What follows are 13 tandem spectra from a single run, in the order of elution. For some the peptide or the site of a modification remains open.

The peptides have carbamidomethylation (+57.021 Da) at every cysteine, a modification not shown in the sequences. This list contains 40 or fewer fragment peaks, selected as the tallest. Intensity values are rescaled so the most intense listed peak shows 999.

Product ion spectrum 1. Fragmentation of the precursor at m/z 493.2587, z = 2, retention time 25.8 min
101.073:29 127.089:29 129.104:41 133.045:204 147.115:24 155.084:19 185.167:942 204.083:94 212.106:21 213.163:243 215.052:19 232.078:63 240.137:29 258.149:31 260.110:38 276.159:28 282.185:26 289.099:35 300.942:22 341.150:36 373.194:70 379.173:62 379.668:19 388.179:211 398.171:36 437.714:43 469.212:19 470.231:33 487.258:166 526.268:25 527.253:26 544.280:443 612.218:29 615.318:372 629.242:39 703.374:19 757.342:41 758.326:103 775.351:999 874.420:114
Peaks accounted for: none made
Interpretation: not identified

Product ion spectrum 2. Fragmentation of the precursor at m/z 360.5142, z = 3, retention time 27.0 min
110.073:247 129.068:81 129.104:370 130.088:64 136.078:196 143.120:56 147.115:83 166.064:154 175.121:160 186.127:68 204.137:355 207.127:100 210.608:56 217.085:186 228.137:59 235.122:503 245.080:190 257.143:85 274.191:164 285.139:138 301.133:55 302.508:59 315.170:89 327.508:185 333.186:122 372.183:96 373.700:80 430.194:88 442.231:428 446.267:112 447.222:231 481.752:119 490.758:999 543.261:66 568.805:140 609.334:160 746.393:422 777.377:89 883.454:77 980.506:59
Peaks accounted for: none made
Interpretation: none found

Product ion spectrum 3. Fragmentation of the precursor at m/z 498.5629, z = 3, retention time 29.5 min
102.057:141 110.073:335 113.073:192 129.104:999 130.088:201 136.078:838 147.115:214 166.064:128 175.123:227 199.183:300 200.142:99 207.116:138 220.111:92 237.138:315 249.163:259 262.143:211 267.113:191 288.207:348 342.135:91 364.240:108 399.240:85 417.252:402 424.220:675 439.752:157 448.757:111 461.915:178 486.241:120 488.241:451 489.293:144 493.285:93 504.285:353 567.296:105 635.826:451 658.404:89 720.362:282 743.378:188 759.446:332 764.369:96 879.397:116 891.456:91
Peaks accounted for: 175.123 y1 +R; 288.207 y2 +L; 417.252 y3 +E; 504.285 y4 +S; 764.369 y6 +N(-17.03)Y; 879.397 y7 +D; 200.142 b2 +AK; 486.241 b5 +GND; 399.240 y3-H2O; 102.057 imm(E); 136.078 imm(Y)
Interpretation: AKGNDEDN(-17.03)YSELR - leaning

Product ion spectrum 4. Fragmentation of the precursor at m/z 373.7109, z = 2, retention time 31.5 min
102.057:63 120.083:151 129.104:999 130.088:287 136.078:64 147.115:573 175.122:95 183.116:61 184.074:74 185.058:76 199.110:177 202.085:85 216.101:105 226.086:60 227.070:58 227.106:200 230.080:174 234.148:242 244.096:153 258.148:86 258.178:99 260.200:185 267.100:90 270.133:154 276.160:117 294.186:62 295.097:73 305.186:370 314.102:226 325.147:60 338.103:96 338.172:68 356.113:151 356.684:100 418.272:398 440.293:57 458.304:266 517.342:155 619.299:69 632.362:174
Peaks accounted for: 147.115 y1 +K; 234.148 y2 +S; 305.186 y3 +A; 418.272 y4 +I; 517.342 y5 +V; 230.080 b2 +ND; 129.104 y1-H2O; 130.088 y1-NH3; 202.085 a2
Interpretation: NDVIASK - confident
PTMs: none; Bonds covered: 5 of 6

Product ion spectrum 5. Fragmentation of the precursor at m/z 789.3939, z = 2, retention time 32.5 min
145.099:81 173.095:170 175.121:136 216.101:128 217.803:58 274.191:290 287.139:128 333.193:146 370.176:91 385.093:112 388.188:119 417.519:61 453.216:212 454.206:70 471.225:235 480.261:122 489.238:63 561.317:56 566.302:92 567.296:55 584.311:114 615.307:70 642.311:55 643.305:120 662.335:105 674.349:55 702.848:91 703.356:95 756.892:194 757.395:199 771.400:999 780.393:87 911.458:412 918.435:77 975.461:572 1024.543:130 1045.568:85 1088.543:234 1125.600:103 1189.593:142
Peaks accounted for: 175.121 y1 +R; 333.193 y3 +SA; 480.261 y4 +F; 674.349 y6 +GH; 771.400 y7 +P; 918.435 y8 +M(+15.99); 975.461 y9 +G; 1088.543 y10 +I; 1189.593 y11 +T; 702.848 y13(2+) +NT; 173.095 b2 +TA; 287.139 b3 +N; 388.188 b4 +T; 489.238 b5 +T; 911.458 y9-CH4SO; 1024.543 y10-CH4SO; 1125.600 y11-CH4SO; 370.176 b4-H2O; 471.225 b5-H2O; 584.311 b6-H2O; 145.099 a2; 756.892 precursor-CH4SO(2+); 216.101 internal NT; 757.395 precursor-CH4SO(2+) isotope
Interpretation: TANTTIGM(+15.99)PGHFSAR selected as M+1 - confident
PTMs: oxidation on M8; Bonds covered: 11 of 14; Source protein: Ethanolamine ammonia-lyase large subunit (eutB, A0AAW9JR96)

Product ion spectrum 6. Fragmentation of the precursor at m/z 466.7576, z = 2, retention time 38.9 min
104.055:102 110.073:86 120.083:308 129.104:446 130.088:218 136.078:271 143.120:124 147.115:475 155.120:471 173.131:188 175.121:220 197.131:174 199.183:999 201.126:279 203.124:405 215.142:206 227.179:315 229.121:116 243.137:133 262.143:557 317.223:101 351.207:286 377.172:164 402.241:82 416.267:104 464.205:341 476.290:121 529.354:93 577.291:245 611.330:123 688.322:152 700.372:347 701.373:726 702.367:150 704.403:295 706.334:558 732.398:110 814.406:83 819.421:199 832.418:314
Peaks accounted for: 147.115 y1 +K; 262.143 y2 +D; 377.172 y3 +N(+0.98); 464.205 y4 +S; 577.291 y5 +I; 706.334 y6 +E; 819.421 y7 +L; 227.179 b2 +LL; 129.104 y1-H2O; 130.088 y1-NH3; 688.322 y6-H2O; 199.183 a2
Interpretation: LLEISN(+0.98)DK - confident
PTMs: deamidation on N6; Bonds covered: 7 of 7; Source protein: Methionine--tRNA ligase (metG, A0AAW9JS14)

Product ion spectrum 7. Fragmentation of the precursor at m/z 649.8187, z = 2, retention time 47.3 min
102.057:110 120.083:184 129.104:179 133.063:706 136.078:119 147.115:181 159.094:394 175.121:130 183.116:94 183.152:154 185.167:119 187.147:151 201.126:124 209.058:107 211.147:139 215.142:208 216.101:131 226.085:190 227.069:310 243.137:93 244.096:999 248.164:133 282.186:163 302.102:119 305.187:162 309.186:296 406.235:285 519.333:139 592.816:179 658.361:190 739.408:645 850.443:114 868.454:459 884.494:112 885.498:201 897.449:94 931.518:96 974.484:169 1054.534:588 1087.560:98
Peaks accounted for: 147.115 y1 +K; 248.164 y2 +T; 305.187 y3 +G; 406.235 y4 +T; 739.408 y7 +GYL; 868.454 y8 +E; 1054.534 y9 +W; 244.096 b2 +DQ; 129.104 y1-H2O; 850.443 y8-H2O; 226.085 b2-H2O; 227.069 b2-NH3; 216.101 a2; 187.147 internal LT-CO; 215.142 internal LT; 102.057 imm(E); 136.078 imm(Y); 159.094 imm(W)
Interpretation: DQWEGYLTGTK selected as M+1 - confident
PTMs: none; Bonds covered: 7 of 10; Source protein: Allantoinase (allB, A0AAW9JXF0)

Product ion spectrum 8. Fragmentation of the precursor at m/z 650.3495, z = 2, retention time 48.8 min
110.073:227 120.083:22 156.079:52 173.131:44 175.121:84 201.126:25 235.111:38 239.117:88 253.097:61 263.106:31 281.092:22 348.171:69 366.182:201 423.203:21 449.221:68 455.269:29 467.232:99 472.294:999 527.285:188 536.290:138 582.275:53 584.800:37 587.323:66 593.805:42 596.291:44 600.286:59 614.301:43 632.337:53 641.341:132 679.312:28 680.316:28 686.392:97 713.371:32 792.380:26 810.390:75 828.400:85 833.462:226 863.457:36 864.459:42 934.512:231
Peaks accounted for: 175.121 y1 +R; 472.294 y4 +PSL; 587.323 y5 +D; 686.392 y6 +V; 833.462 y7 +F; 934.512 y8 +T; 536.290 y9(2+) +H; 593.805 y10(2+) +D; 366.182 b3 +LDH; 467.232 b4 +T; 614.301 b5 +F; 713.371 b6 +V; 828.400 b7 +D; 455.269 y4-NH3; 527.285 y9-H2O(2+); 584.800 y10-H2O(2+); 348.171 b3-H2O; 449.221 b4-H2O; 596.291 b5-H2O; 810.390 b7-H2O; 201.126 a2; 641.341 precursor-H2O(2+); 239.117 internal HT; 253.097 internal DH; 110.073 imm(H); 120.083 imm(F)
Interpretation: LDHTFVDPSLR - confident
PTMs: none; Bonds covered: 8 of 10

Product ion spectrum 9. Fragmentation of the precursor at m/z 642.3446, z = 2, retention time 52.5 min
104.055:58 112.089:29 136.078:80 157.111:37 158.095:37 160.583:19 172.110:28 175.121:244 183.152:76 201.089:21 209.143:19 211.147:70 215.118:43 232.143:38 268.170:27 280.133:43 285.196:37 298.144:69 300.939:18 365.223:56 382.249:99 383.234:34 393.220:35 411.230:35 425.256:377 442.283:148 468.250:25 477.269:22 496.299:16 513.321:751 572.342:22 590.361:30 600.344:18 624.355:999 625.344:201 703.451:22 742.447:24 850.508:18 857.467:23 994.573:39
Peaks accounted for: 477.269 y5; 590.361 y6 +L; 850.508 y8 +FL; 994.573 y10 +GS; 572.342 y6-H2O; 104.055 imm(M)
Interpretation: ASMGSFLLTAGTK - leaning

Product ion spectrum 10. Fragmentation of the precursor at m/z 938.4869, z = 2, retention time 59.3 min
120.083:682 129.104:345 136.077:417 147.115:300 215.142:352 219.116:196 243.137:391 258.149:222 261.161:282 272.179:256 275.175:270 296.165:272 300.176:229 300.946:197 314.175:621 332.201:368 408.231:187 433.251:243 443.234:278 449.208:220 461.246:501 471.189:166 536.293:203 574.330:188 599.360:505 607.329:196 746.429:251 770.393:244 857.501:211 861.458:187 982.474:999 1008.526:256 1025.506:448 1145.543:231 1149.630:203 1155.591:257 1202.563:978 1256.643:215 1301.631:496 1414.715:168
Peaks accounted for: 147.115 y1 +K; 261.161 y2 +N; 408.231 y3 +F; 536.293 y4 +Q; 607.329 y5 +A; 770.393 y6 +Y; 982.474 y8 +PD; 1145.543 y9 +Y; 1202.563 y10 +G; 1301.631 y11 +V; 1414.715 y12 +L; 243.137 b2 +EI; 314.175 b3 +A; 461.246 b4 +F; 574.330 b5 +L; 129.104 y1-H2O; 296.165 b3-H2O; 443.234 b4-H2O; 215.142 a2; 433.251 a4; 219.116 internal AF; 332.201 internal IAF; 120.083 imm(F); 136.077 imm(Y)
Interpretation: EIAFLVGYPDYAQFNK selected as M+1 - confident
PTMs: none; Bonds covered: 13 of 15; Source protein: Phosphoenolpyruvate hydrolase family protein (RAK27_02800, A0AAW9JSN6)

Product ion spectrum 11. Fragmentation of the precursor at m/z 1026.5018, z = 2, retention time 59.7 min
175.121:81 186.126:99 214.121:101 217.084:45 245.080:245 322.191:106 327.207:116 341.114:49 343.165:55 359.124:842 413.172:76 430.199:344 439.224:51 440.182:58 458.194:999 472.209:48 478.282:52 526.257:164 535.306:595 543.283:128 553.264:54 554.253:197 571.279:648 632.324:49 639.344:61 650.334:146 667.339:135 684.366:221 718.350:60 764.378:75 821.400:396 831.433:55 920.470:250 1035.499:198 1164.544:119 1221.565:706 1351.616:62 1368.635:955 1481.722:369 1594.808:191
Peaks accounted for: 175.121 y1 +R; 322.191 y2 +F; 478.282 y4 +GV; 535.306 y5 +G; 650.334 y6 +N(+0.98); 764.378 y7 +N; 821.400 y8 +G; 920.470 y9 +V; 1035.499 y10 +D; 1164.544 y11 +E; 1221.565 y12 +G; 1368.635 y13 +F; 1481.722 y14 +I; 1594.808 y15 +L; 245.080 b2 +DE; 359.124 b3 +N; 458.194 b4 +V; 571.279 b5 +L; 684.366 b6 +I; 831.433 b7 +F; 1351.616 y13-NH3; 341.114 b3-H2O; 440.182 b4-H2O; 553.264 b5-H2O; 554.253 b5-NH3; 667.339 b6-NH3; 217.084 a2; 430.199 a4; 543.283 a5; 186.126 internal NV-CO; 214.121 internal NV; 327.207 internal NVL; 343.165 internal ENV
Interpretation: DENVLIFGEDVGNN(+0.98)GGVFR - confident
PTMs: deamidation on N14; Bonds covered: 16 of 18

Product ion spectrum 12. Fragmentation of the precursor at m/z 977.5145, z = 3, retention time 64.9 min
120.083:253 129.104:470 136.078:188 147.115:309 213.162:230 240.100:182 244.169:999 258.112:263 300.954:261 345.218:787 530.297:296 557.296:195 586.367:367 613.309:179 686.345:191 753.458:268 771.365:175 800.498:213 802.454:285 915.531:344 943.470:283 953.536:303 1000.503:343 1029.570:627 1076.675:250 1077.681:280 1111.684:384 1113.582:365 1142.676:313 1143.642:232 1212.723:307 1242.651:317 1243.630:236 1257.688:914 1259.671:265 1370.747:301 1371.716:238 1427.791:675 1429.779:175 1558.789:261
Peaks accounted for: 147.115 y1 +K; 244.169 y2 +P; 345.218 y3 +T; 586.367 y6 +GAL; 800.498 y8 +TL; 915.531 y9 +D; 1029.570 y10 +N; 1257.688 y12 +DL; 1370.747 y13 +I; 1427.791 y14 +G; 1243.630 y24(2+); 530.297 b5; 943.470 b9; 1000.503 b10 +G; 1113.582 b11 +L; 557.296 b11(2+); 129.104 y1-H2O; 613.309 b12-NH3(2+); 771.365 b15-NH3(2+); 240.100 internal EQ-H2O; 258.112 internal EQ
Interpretation: KTVNSPMNAGLEQMGIDLNDTLGALTPK selected as M+2 - confident
PTMs: none; Bonds covered: 15 of 27; Source protein: ATP-dependent protease ATPase subunit HslU (hslU, A0AAW9K418)

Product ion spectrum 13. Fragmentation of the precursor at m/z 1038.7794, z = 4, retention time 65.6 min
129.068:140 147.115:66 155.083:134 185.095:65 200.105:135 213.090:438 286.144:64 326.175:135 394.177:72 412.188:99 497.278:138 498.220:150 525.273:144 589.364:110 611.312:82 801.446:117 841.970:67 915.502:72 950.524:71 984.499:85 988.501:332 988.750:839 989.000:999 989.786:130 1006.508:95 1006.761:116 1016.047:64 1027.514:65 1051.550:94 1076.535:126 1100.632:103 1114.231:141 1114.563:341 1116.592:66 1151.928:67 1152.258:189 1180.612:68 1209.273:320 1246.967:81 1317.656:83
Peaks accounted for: 147.115 y1 +K; 589.364 y5; 801.446 y7 +PD; 1100.632 y10 +SIV; 950.524 y18(2+); 1016.047 y19(2+) +M; 1180.612 y22(2+) +EEA; 1027.514 y29(3+); 1076.535 y30(3+) +F; 1114.231 y31(3+) +L; 1151.928 y32(3+) +I; 1209.273 y34(3+) +GD; 1246.967 y35(3+) +I; 1317.656 y37(3+) +PD; 988.501 y37(4+); 129.068 b2 +AG; 200.105 b3 +A; 412.188 b5 +PD; 525.273 b6 +I; 394.177 b5-H2O; 497.278 a6; 286.144 internal DIG; 326.175 internal PDI; 611.312 internal PDIGDI; 988.750 y37(4+) isotope; 989.000 y37(4+) 2nd isotope; 1114.563 y31(3+) isotope; 1152.258 y32(3+) isotope
Interpretation: AGAPDIGDILFDAGFDSKEEAMAFGVRPGDSIVPDVETIK selected as M+2 - fairly confident
PTMs: none; Bonds covered: 15 of 39; Source protein: Glutamyl aminopeptidase (pepA, A0AAW9KAD4)

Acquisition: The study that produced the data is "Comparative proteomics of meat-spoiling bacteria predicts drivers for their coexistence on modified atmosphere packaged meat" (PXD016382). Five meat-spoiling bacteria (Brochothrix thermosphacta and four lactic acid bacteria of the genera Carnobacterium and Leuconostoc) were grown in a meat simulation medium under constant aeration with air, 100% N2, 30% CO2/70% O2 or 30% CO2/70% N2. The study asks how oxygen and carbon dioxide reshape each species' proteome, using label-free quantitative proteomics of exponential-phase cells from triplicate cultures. The sample: material: bacterial cells; medium: meat simulation medium; time: exponential growth phase. The peptides come from proteins digested with trypsin. Fragmentation was carried out by HCD, with Q Exactive HF-X as the instrument.